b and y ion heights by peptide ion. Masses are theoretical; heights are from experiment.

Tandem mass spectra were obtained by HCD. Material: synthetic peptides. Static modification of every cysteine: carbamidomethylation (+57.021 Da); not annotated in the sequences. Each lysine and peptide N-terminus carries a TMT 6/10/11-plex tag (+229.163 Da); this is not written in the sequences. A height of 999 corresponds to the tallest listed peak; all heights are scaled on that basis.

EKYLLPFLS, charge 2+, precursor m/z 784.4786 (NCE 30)
219.1339	50	y2
359.2128	50	b1
366.2024	10	y3
463.2551	260	y4
496.8127	330	b4²⁺
553.3547	999	b5²⁺
576.3392	40	y5
601.8811	160	b6²⁺
675.4153	639	b7²⁺
716.4707	20	b2
731.9573	310	b8²⁺
879.5340	40	b3
992.6181	130	b4
1105.7021	280	b5
1349.8234	10	b7

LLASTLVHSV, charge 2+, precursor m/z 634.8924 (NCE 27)
205.1183	30	y2
342.1772	669	y3
343.2543	50	b1
441.2456	70	y4
456.3383	30	b2
527.3754	30	b3
532.8369	999	b8²⁺
554.3297	20	y5
576.3529	789	b9²⁺
614.4075	40	b4
655.3774	10	y6
715.4551	120	b5
742.4094	10	y7
813.4465	10	y8
828.5392	320	b6
926.5306	10	y9
927.6076	749	b7

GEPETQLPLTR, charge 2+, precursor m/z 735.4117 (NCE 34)
175.1190	370	y1
276.1666	60	y2
287.1917	140	b1
389.2507	40	y3
416.2343	999	b2
486.3035	240	y4
513.2870	20	b3
599.3875	70	y5
642.3297	260	b4
743.3773	100	b5
828.4938	230	y7
871.4359	410	b6
957.5364	50	y8
984.5200	450	b7
1054.5891	789	y9
1183.6317	60	y10
1194.6567	50	b9
1295.7045	80	b10

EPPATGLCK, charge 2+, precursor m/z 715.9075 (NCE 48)
359.2128	999	b1
376.2757	799	y1
456.2656	270	b2
536.3064	809	y2
649.3904	160	y3
706.4119	380	y4
807.4596	330	y5
878.4967	230	y6
975.5494	370	y7
1072.6022	210	y8

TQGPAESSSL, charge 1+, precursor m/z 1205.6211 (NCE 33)
331.2179	420	b1
459.2765	899	b2
516.2979	649	b3
613.3507	50	b4
684.3878	470	b5
690.3304	160	y7
747.3519	130	y8
813.4304	999	b6
875.4105	70	y9
900.4624	450	b7
987.4944	330	b8
1074.5265	270	b9

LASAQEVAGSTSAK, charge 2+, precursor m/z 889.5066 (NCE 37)
343.2543	879	b1
376.2757	769	y1
414.2914	629	b2
447.3128	310	y2
501.3234	599	b3
534.3448	320	y3
572.3605	420	b4
635.3926	250	y4
700.4191	539	b5
722.4246	190	y5
779.4460	559	y6
829.4617	999	b6
850.4832	689	y7
928.5301	490	b7
949.5516	320	y8
999.5672	300	b8
1056.5887	120	b9
1078.5941	230	y9
1143.6207	90	b10
1206.6527	150	y10
1244.6685	40	b11
1277.6898	100	y11
1331.7004	40	b12
1364.7219	150	y12
1402.7375	50	b13
1435.7590	180	y13

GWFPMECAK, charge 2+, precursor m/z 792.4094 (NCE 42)
287.1917	999	b1
376.2757	330	y1
447.3128	240	y2
473.2710	939	b2
607.3435	250	y3
620.3394	480	b3
717.3922	50	b4
736.3861	170	y4
848.4327	60	b5
867.4266	80	y5
964.4794	400	y6
977.4752	50	b6
1111.5477	60	y7
1137.5059	20	b7

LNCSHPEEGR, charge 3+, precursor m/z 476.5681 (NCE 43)
175.1190	190	y1
232.1404	480	y2
294.1428	110	y5²⁺
343.2543	400	b1
361.1830	360	y3
457.2972	559	b2
490.2256	320	y4
587.2784	999	y5
617.3278	370	b3
704.3599	230	b4
724.3373	70	y6
811.3693	40	y7
841.4188	20	b5

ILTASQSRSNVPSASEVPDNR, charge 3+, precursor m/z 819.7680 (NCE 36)
175.1190	210	y1
289.1619	999	y2
343.2543	190	b1
456.3383	110	b2
501.2416	120	y4
536.2569	20	y10²⁺
543.8271	50	b8²⁺
557.3860	50	b3
587.3431	30	b9²⁺
600.3100	140	y5
628.4232	60	b4
644.3646	130	b10²⁺
693.8987	130	b11²⁺
715.4551	60	b5
764.3792	20	y14²⁺
785.9412	50	b13²⁺
816.3846	50	y7
821.4597	50	b14²⁺
843.5137	40	b6
864.9757	60	b15²⁺
887.4218	30	y8
929.4970	410	b16²⁺
950.9590	60	y18²⁺
974.4537	60	y9
979.0312	190	b17²⁺
1001.4828	130	y19²⁺
1027.5576	20	b18²⁺
1058.0249	250	y20²⁺
1071.5065	330	y10
1085.0710	410	b19²⁺
1142.0925	80	b20²⁺
1170.5750	30	y11
1284.6179	20	y12
1371.6499	50	y13
1386.7903	40	b11

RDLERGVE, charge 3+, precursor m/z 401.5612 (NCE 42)
148.0604	789	y1
193.6393	421	b1²⁺
247.1288	105	y2
251.1528	999	b2²⁺
307.6948	116	b3²⁺
372.2161	579	b4²⁺
386.2713	84	b1
460.2514	473	y4
501.2982	116	b2
589.2940	231	y5
702.3781	284	y6
743.4249	210	b4
817.4050	221	y7

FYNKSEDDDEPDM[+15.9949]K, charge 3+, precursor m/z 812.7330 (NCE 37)
368.1991	50	y4²⁺
376.2757	230	y1
377.2386	200	b1
506.3050	110	b4²⁺
523.3112	150	y2
540.3019	110	b2
549.8210	70	b5²⁺
614.3423	160	b6²⁺
638.3381	40	y3
654.3448	80	b3
671.8558	609	b7²⁺
729.3693	549	b8²⁺
735.3909	150	y4
786.8828	999	b9²⁺
851.4041	500	b10²⁺
864.4334	100	y5
891.9270	10	y11²⁺
899.9304	30	b11²⁺
948.9485	50	y12²⁺
957.4439	410	b12²⁺
979.4604	70	y6
1011.6028	30	b4
1030.4801	280	y13²⁺
1030.9615	50	b13²⁺
1094.4873	80	y7
1425.5889	10	y10
1457.7313	40	b8
1572.7582	80	b9
1701.8008	60	b10
1913.8805	20	b12

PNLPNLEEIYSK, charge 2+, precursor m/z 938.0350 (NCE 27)
376.2757	190	y1
441.2659	210	b2
463.3078	240	y2
554.3500	999	b3
626.3711	260	y3
651.4027	30	b4
739.4551	160	y4
765.4457	70	b5
868.4977	150	y5
878.5297	80	b6
997.5403	70	y6
1007.5723	100	b7
1110.6244	40	y7
1224.6674	30	y8
1249.6990	100	b9
1321.7201	460	y9
1412.7623	50	b10
1434.8042	40	y10

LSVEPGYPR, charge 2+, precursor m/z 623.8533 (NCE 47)
175.1190	442	y1
272.1717	524	y2
343.2543	557	b1
430.2863	901	b2
435.2350	82	y3
492.2565	49	y4
529.3547	410	b3
589.3093	999	y5
658.3973	590	b4
718.3519	33	y6
755.4501	82	b5
812.4716	180	b6
817.4203	33	y7
904.4523	82	y8

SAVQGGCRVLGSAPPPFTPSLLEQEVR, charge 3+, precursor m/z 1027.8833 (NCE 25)
175.1190	34	y1
274.1874	34	y2
701.3771	17	b12²⁺
736.8957	172	b13²⁺
756.9065	34	y13²⁺
785.4221	86	b14²⁺
805.4329	344	y14²⁺
833.9485	17	b15²⁺
973.5313	17	y8
1006.5329	999	b18²⁺
1019.0544	69	y19²⁺
1070.5841	34	y9
1276.1807	34	b23²⁺
1404.7312	34	b25²⁺
1415.7529	17	y12
1472.7841	103	b13
1512.8057	34	y13
1609.8584	34	y14